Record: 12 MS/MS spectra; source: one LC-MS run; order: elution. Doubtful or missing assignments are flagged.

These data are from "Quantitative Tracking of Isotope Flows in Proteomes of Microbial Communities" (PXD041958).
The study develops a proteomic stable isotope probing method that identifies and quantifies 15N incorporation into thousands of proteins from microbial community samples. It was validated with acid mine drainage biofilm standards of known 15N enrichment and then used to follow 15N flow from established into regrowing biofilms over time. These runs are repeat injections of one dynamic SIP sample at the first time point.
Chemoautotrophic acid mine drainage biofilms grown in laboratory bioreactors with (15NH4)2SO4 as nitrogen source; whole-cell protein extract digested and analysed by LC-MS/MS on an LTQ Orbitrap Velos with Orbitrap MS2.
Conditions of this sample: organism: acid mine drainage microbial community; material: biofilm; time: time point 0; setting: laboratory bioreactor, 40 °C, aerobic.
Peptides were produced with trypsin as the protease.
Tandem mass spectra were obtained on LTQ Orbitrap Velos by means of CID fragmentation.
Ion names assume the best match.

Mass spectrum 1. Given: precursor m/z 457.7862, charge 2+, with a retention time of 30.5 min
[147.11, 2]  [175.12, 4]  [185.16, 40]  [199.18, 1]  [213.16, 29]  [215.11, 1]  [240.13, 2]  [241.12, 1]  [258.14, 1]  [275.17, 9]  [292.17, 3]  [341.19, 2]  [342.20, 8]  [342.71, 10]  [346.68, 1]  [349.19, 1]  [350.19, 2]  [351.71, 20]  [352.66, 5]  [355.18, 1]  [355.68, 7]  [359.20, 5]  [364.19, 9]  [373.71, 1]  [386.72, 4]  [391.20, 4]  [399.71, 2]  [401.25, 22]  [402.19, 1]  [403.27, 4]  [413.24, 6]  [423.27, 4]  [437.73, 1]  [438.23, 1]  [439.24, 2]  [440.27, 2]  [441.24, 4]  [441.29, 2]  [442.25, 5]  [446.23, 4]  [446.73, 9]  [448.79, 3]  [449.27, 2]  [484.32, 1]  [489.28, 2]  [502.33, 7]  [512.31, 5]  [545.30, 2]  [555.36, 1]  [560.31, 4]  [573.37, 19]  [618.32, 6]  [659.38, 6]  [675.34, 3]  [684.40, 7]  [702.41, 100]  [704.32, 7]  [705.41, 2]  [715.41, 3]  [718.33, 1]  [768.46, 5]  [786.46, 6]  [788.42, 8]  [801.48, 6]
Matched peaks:
  147.11 y1 +K
  275.17 y3 +GA
  403.27 y4 +K
  502.33 y5 +V
  573.37 y6 +A
  702.41 y7 +Q(+0.98)
  351.71 y7 2+
  801.48 y8 +V
  401.25 y8 2+
  213.16 b2 +IV
  342.20 b3 +Q(+0.98)
  413.24 b4 +A
  512.31 b5 +V
  768.46 b8 +KGA
  258.14 y3-NH3
  185.16 a2
  484.32 a5
  448.79 parent-H2O 2+
Call: IVQ(+0.98)AVKGAK
Estimated probability: 0.99

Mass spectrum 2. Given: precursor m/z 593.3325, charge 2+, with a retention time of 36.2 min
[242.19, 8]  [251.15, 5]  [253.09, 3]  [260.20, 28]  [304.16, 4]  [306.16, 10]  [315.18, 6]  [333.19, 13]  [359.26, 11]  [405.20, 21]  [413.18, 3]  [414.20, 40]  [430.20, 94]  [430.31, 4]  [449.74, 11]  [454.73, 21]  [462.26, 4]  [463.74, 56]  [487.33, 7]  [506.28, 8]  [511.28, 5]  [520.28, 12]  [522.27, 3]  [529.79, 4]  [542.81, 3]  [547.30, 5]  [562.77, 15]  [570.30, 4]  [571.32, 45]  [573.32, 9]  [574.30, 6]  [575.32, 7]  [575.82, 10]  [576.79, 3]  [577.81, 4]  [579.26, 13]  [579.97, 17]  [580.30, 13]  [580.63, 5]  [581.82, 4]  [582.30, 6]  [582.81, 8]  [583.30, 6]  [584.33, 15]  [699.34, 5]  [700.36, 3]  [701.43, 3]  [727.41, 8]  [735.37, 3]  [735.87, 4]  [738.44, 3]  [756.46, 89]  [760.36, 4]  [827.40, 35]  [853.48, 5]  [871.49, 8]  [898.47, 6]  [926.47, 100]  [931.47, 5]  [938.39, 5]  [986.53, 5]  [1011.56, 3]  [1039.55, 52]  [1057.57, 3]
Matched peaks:
  260.20 y2 +IK
  359.26 y3 +V
  487.33 y5 +GA
  756.46 y8 +PAT
  871.49 y9 +N(+0.98)
  542.81 y11 2+ +GR
  315.18 b3 +TGR
  430.20 b4 +N(+0.98)
  699.34 b7 +PAT
  827.40 b9 +GA
  414.20 b9 2+
  926.47 b10 +V
  463.74 b10 2+
  1039.55 b11 +I
  520.28 b11 2+
  242.19 y2-H2O
  738.44 y8-H2O
  853.48 y9-H2O
  413.18 b4-NH3
  405.20 b9-H2O 2+
  454.73 b10-H2O 2+
  511.28 b11-H2O 2+
  898.47 a10
  1011.56 a11
  584.33 parent-H2O 2+
Call: TGRN(+0.98)PATGAVIK
Estimated probability: 0.99

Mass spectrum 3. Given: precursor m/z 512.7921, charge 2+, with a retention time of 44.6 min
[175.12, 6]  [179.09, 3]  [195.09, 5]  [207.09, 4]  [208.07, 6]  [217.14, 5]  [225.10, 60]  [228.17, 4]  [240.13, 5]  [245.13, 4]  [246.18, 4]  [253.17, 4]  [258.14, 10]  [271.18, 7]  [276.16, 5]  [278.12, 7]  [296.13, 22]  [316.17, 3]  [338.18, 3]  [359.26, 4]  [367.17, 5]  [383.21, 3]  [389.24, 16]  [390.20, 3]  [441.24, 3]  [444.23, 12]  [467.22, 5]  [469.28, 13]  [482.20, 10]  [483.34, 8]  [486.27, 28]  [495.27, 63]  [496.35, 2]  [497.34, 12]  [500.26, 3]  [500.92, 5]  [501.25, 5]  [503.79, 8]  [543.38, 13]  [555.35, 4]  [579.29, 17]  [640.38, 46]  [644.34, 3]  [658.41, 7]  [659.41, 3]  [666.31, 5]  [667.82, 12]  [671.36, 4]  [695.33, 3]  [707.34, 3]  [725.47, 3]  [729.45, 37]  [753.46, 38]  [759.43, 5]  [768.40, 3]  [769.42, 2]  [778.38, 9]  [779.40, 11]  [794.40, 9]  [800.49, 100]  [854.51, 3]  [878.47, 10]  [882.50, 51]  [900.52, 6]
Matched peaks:
  246.18 y2 +VK
  359.26 y3 +L
  543.38 y5 +AI
  658.41 y6 +N(+0.98)
  729.45 y7 +A
  800.49 y8 +A
  469.28 y9 2+ +H
  225.10 b2 +SH
  296.13 b3 +A
  367.17 b4 +A
  482.20 b5 +N(+0.98)
  666.31 b7 +AI
  779.40 b8 +L
  390.20 b8 2+
  878.47 b9 +V
  228.17 y2-H2O
  207.09 b2-H2O
  278.12 b3-H2O
  503.79 parent-H2O 2+
Call: SHAAN(+0.98)AILVK
Estimated probability: 0.99

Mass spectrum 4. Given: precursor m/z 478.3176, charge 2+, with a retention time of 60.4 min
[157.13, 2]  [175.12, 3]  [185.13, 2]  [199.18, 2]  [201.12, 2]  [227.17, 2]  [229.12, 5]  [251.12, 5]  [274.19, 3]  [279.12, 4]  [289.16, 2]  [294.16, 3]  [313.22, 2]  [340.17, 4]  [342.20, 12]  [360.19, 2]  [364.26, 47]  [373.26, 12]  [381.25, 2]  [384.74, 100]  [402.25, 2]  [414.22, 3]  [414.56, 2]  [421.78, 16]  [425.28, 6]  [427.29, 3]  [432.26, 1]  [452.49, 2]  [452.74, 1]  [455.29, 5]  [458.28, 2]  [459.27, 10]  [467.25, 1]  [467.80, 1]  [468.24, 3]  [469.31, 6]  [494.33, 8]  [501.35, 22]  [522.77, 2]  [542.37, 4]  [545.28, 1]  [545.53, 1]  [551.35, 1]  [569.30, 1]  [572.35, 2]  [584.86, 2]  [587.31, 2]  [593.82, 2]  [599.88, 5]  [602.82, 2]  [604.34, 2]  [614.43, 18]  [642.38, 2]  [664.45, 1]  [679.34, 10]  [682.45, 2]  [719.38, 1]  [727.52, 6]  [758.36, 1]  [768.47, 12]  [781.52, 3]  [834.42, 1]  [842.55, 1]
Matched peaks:
  175.12 y1 +R
  274.19 y2 +V
  373.26 y3 +V
  501.35 y4 +K
  614.43 y5 +I
  727.52 y6 +I
  364.26 y6 2+
  842.55 y7 +N(+0.98)
  421.78 y7 2+
  229.12 b2 +IN(+0.98)
  342.20 b3 +I
  455.29 b4 +I
  682.45 b6 +KV
  781.52 b7 +V
  201.12 a2
  427.29 a4
  469.31 parent-H2O 2+
  199.18 internal-II-CO
  227.17 internal-II
Call: IN(+0.98)IIKVVR
Estimated probability: 0.99

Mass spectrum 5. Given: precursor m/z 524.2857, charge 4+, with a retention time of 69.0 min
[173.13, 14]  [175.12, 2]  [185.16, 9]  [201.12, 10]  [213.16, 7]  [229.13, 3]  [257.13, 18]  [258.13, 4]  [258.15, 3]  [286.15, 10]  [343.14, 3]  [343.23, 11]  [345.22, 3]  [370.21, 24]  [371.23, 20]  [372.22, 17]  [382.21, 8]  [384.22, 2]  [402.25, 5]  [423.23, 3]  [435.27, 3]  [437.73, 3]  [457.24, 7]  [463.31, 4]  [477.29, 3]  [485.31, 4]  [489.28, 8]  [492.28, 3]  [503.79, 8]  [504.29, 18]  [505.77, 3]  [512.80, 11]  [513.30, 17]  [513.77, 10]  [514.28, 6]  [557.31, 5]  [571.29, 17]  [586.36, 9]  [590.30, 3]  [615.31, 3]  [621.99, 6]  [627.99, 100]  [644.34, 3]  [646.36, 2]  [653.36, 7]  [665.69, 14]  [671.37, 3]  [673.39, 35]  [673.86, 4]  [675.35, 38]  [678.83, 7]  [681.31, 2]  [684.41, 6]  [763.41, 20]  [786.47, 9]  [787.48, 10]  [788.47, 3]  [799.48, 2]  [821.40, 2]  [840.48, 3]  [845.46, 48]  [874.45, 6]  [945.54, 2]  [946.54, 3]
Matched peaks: none made
Call: no reliable match

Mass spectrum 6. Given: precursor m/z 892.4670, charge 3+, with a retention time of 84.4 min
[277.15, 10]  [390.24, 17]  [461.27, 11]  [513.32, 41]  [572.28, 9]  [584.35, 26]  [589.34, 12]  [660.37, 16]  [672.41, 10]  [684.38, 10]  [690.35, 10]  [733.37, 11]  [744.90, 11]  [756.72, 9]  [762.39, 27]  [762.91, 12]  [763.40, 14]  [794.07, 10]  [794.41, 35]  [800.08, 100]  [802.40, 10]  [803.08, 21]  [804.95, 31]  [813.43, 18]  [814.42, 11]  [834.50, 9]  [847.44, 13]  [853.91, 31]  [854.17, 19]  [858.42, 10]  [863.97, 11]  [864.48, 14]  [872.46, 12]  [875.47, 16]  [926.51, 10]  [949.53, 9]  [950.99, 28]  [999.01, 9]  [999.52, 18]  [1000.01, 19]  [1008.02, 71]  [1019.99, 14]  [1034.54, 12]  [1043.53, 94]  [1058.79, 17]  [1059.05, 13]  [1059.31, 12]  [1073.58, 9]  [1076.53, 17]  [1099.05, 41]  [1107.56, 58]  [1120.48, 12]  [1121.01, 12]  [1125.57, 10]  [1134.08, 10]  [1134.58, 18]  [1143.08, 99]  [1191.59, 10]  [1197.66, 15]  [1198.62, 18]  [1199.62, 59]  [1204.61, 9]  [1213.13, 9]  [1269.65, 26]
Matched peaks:
  684.38 y6
  813.43 y7 +E
  926.51 y8 +I
  1073.58 y9 +F
  744.90 y13 2+
  802.40 y14 2+ +D
  950.99 y17 2+ +TPV
  1008.02 y18 2+ +N
  1043.53 y19 2+ +A
  1107.56 y20 2+ +Q
  1143.08 y21 2+ +A
  762.39 y21 3+
  1199.62 y22 2+ +I
  800.08 y22 3+
  277.15 b2 +YI
  390.24 b3 +I
  461.27 b4 +A
  589.34 b5 +Q
  660.37 b6 +A
  875.47 b8 +NT
  999.01 y18-H2O 2+
  1034.54 y19-H2O 2+
  1134.08 y21-H2O 2+
  1134.58 y21-NH3 2+
  1099.05 b20-H2O 2+
  999.52 y18-H2O 2+ M+1
Call: YIIAQANTPVDETGKFIESHITAR via the M+1 peak
Estimated probability: 0.99

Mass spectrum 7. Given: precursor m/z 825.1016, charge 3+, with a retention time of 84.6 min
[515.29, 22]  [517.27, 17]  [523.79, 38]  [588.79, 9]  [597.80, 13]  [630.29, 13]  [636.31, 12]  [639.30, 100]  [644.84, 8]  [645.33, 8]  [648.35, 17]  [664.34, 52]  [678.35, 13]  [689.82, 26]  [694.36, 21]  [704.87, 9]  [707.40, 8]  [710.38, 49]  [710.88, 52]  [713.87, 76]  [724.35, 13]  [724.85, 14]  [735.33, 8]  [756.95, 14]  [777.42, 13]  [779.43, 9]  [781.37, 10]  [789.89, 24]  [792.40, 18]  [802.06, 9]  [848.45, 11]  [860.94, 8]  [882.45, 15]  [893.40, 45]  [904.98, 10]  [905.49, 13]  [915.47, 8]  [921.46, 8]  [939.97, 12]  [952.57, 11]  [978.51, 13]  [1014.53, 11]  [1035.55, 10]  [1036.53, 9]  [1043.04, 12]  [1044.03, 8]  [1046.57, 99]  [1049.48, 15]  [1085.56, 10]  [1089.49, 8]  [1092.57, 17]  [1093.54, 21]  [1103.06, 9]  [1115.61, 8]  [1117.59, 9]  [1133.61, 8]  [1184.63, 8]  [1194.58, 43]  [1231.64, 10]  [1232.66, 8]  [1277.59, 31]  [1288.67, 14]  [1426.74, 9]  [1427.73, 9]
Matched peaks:
  517.27 y4
  664.34 y5 +F
  777.42 y6 +L
  848.45 y7 +A
  1046.57 y9 +PT
  523.79 y9 2+
  1117.59 y10 +A
  1231.64 y11 +N
  1288.67 y12 +G
  644.84 y12 2+
  694.36 y13 2+ +V
  779.43 y15 2+ +VA
  915.47 b9
  1014.53 b10 +V
  1085.56 b11 +A
  1184.63 b12 +V
  678.35 b14 2+ +GN
  1426.74 b15 +A
  713.87 b15 2+
  904.98 b19 2+
  978.51 b20 2+ +F
  1043.04 b21 2+ +E
  1092.57 b22 2+ +V
  636.31 y12-NH3 2+
  704.87 b15-H2O 2+
  905.49 b19 2+ M+1
Call: AKEVMEGAVVAVGNAPTALFEVNR via the M+1 peak
Estimated probability: 0.99

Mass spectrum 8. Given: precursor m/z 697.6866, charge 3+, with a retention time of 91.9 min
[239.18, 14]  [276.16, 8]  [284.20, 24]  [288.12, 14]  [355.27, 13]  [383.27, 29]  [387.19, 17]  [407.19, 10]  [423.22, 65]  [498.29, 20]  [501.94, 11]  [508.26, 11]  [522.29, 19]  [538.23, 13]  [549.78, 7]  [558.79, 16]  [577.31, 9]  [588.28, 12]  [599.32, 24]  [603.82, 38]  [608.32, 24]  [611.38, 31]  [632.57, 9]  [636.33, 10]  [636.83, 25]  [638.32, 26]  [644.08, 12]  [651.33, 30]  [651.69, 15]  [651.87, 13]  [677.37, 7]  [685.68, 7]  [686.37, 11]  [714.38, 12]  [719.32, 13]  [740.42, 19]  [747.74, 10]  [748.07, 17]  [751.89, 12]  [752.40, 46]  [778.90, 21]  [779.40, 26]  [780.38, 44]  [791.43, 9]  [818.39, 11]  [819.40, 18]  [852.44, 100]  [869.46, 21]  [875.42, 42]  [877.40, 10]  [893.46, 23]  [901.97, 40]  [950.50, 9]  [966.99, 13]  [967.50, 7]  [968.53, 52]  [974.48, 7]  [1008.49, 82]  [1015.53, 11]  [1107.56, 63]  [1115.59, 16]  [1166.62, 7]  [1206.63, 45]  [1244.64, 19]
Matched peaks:
  588.28 y4
  719.32 y5 +M
  818.39 y6 +V
  875.42 y7 +G
  974.48 y8 +V
  636.33 y11 2+ +PVT
  714.38 y12 2+ +R
  778.90 y13 2+ +E
  852.44 y14 2+ +F
  901.97 y15 2+ +V
  288.12 b3 +TGE
  387.19 b4 +V
  819.40 b7 +FER
  1015.53 b9 +PV
  508.26 b9 2+
  558.79 b10 2+ +T
  608.32 b11 2+ +V
  636.83 b12 2+ +G
  686.37 b13 2+ +V
  751.89 b14 2+ +M
  893.46 y15-NH3 2+
  549.78 b10-H2O 2+
  599.32 b11-H2O 2+
  677.37 b13-H2O 2+
  752.40 b14 2+ M+1
  779.40 y13 2+ M+1
Call: TGEVFERPVTVGVMYMFK via the M+1 peak
Estimated probability: 0.99

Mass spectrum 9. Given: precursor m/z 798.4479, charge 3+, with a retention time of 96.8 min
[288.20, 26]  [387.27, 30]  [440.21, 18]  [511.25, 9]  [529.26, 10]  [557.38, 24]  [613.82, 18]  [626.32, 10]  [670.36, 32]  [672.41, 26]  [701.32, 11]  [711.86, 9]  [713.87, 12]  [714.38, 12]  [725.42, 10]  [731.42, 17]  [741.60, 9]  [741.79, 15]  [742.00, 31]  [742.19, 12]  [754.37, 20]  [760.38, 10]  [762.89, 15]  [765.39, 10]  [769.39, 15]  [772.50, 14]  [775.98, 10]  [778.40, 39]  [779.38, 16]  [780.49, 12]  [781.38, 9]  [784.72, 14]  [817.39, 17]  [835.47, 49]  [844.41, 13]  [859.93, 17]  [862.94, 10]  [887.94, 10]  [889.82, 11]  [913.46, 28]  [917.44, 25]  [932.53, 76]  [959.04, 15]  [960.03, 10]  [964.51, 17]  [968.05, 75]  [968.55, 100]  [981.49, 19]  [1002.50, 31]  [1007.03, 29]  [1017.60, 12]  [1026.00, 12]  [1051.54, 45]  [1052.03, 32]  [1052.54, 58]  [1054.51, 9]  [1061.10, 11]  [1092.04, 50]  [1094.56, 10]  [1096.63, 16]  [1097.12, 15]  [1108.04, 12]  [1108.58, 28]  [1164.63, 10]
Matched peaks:
  772.50 y7
  775.98 y14 2+
  932.53 y17 2+ +PTD
  968.05 y18 2+ +A
  1017.60 y19 2+ +V
  1061.10 y20 2+ +S
  1096.63 y21 2+ +A
  731.42 y21 3+
  959.04 b19 2+
  440.21 b5-NH3
  511.25 b6-NH3
  968.55 y18 2+ M+1
Call: AQASVAPTDHSLKEAIALIQSLK via the M+2 peak
Estimated probability: 0.75
Alternative assignments: AQ(+0.98)ASVAPTDHSLKEAIALIQSLK via the M+1 peak [0.10]; other [0.15]

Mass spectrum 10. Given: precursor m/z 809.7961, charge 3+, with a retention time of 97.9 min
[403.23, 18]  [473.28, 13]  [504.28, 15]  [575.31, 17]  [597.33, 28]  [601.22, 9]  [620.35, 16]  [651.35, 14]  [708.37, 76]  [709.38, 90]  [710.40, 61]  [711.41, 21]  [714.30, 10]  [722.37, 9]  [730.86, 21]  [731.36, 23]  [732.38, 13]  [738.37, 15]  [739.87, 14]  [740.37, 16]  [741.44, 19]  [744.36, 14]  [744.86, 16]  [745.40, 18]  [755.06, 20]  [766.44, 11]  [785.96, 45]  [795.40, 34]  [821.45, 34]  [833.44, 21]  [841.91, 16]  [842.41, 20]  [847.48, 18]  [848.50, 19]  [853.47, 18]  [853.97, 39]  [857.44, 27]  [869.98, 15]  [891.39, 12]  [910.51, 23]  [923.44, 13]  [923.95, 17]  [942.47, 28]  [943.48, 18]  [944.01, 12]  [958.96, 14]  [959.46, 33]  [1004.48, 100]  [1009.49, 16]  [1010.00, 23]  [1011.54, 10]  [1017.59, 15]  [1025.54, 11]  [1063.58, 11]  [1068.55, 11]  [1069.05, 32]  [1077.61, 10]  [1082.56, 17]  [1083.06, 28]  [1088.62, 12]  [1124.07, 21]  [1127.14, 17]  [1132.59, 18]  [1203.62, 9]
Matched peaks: none made
Call: unassigned

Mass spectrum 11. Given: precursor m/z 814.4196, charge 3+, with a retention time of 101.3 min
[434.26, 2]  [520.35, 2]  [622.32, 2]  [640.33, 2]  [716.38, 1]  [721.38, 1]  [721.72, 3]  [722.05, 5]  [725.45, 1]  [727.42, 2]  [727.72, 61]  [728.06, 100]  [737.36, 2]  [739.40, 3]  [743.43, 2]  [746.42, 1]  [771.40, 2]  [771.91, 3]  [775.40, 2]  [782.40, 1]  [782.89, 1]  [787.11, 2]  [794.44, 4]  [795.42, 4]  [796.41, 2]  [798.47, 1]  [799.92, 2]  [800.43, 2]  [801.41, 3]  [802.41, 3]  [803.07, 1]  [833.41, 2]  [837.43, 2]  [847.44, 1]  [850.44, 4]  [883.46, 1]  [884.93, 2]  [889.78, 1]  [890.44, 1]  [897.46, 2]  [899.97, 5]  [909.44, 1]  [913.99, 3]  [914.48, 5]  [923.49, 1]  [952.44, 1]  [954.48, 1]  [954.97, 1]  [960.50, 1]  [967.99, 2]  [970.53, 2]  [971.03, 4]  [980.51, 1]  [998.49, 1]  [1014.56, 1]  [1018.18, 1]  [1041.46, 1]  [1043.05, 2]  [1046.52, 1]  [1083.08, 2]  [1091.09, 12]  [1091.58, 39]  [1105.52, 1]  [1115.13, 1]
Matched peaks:
  434.26 y4
  771.40 y14 2+
  799.92 y15 2+ +G
  850.44 y16 2+ +T
  899.97 y17 2+ +V
  1091.09 y21 2+
  727.72 y21 3+
  640.33 b6
  739.40 b7 +V
  897.46 b9 +TG
  1091.58 b11 +PP
  622.32 b6-H2O
  728.06 y21 3+ M+1
  771.91 y14 2+ M+1
Call: EQTPAIVTGPPSGFFFSIQSLSK via the M+3 peak
Estimated probability: 0.45
Alternative assignments: other [0.55]

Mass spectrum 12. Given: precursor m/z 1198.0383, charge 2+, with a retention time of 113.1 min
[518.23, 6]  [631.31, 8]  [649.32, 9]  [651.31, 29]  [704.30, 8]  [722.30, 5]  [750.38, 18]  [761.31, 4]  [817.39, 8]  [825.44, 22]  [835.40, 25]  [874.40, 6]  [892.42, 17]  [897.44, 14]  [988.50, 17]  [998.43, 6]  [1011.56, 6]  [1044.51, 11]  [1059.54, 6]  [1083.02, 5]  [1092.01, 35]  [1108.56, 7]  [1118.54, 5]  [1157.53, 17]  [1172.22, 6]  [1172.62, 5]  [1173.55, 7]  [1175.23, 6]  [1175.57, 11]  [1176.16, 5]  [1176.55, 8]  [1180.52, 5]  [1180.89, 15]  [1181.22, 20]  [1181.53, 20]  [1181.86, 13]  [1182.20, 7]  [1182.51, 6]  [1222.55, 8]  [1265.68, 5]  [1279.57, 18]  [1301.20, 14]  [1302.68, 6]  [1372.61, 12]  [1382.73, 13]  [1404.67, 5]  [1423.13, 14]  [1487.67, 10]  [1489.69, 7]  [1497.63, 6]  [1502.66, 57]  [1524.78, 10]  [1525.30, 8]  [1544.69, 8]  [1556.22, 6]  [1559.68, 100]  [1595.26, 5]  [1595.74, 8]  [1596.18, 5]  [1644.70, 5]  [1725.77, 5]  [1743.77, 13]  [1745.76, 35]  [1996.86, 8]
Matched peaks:
  651.31 y5
  750.38 y6 +V
  897.44 y7 +F
  1044.51 y8 +F
  1173.55 y9 +E
  1502.66 y12 +PEC
  1559.68 y13 +G
  1745.76 y14 +W
  998.43 y16 2+ +SY
  649.32 b6
  835.40 b7 +W
  892.42 b8 +G
  1497.63 b13
  1644.70 b14 +F
  1743.77 b15 +V
  631.31 b6-H2O
  817.39 b7-H2O
  874.40 b8-H2O
  1725.77 b15-H2O
Call: VADISYWGPECEFFVFDDVR via the M+1 peak
Estimated probability: 0.90